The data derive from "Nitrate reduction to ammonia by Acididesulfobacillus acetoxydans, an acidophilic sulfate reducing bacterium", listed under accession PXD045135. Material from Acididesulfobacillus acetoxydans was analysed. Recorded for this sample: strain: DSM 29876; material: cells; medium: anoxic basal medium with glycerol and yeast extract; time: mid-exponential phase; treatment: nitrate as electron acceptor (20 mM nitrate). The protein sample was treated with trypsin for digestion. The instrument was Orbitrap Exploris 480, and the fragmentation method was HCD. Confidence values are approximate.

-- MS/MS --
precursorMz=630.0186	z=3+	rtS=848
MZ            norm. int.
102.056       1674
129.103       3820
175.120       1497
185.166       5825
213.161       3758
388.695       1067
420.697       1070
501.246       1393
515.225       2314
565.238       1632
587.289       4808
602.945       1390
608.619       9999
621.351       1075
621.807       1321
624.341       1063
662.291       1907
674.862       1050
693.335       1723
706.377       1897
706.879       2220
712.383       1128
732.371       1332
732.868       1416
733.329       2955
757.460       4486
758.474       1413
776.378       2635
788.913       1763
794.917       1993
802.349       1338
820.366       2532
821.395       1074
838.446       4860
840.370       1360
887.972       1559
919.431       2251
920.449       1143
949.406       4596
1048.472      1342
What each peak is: y8 757.460, y15²⁺ 674.862, y16²⁺ +D 732.371, y17²⁺ +I 788.913, y18²⁺ +V 838.446, b2 +IV 213.161, y1-H2O 129.103, a2 185.166, parent-NH3³⁺ 624.341, y16²⁺ 13C 732.868
Proposed sequence: IVVIDAGHGGPDPGAVGKTK - 0.90
Formula: C83H138N24O26; Theoretical neutral mass: 1887.0214 Da; Precursor error: +6.6 ppm; Matched intensity: 31%; Backbone bonds with an ion: 5 of 19; From protein: N-acetylmuramoyl-L-alanine amidase (DEACI_0841, A0A8S0W6V9); Protein positions: 45-64; Protein's organism: Acididesulfobacillus acetoxydans; Stretches of unproven order: I1-V2, A6-D12, P13-K20
Further peaks fit a co-eluting peptide: RQDDFASEVM[+15.9949]KEM[+15.9949]NR (3+, m/z 629.95): y1 175.120, b4 515.225, b5 662.291, y5 693.335, b6 733.329, b7 820.366, y6 840.370, b8 949.406, b9 1048.472